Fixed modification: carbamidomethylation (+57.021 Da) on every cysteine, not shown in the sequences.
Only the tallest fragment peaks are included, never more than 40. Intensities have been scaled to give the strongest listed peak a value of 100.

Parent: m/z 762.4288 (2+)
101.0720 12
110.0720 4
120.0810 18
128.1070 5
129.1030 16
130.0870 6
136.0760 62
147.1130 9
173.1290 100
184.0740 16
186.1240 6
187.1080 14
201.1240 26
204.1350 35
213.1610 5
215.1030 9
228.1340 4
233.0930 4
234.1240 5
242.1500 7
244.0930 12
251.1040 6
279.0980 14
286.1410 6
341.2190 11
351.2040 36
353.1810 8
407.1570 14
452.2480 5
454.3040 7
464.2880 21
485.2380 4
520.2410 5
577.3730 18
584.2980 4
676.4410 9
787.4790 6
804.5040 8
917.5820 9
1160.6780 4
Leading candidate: SIYDQLQVLLFGK [firm, 99%]
Modifications: none
Chemical formula: C72H114N16O20
Calculated mass: 1522.8395 Da
Precursor error: +2.3 ppm
Intensity explained: 88%
Bonds covered: 10 of 12
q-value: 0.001
Protein match: ADP,ATP carrier protein (aac, P02723)
Location: 294-306
Protein's organism: Neurospora crassa
Neutral mass: 1522.843 Da
Cleavage: one end was not made by the enzyme
Marked peaks:
101.0720 12 Q immonium
110.0720 4 unknown
120.0810 18 F immonium
128.1070 5 unknown
129.1030 16 y1-H2O
130.0870 6 y1-NH3
136.0760 62 Y immonium
147.1130 9 y1
173.1290 100 a2
184.0740 16 unknown
186.1240 6 y2-H2O
187.1080 14 y2-NH3
201.1240 26 b2
204.1350 35 y2
213.1610 5 int VL
215.1030 9 unknown
228.1340 4 int QV
233.0930 4 unknown
234.1240 5 unknown
242.1500 7 int QL
244.0930 12 int DQ
251.1040 6 int YD-CO
279.0980 14 int YD
286.1410 6 unknown
341.2190 11 int LQV
351.2040 36 y3
353.1810 8 unknown
407.1570 14 int YDQ
452.2480 5 unknown
454.3040 7 int LQVL
464.2880 21 y4
485.2380 4 int DQLQ
520.2410 5 int IYDQ
577.3730 18 y5
584.2980 4 unknown
676.4410 9 y6
787.4790 6 y7-NH3
804.5040 8 y7
917.5820 9 y8
1160.6780 4 y10

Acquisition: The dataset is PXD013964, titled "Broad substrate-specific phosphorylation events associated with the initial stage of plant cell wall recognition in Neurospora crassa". Sample: Neurospora crassa. Conditions of this sample: strain: FGSC 2489; genotype: wild type; medium: Vogel's salts, pre-grown on 2% sucrose; treatment: cellobiose; dose: 0.5%; time: 2 minute. The digesting enzyme was trypsin. The peptides were measured on Q Exactive.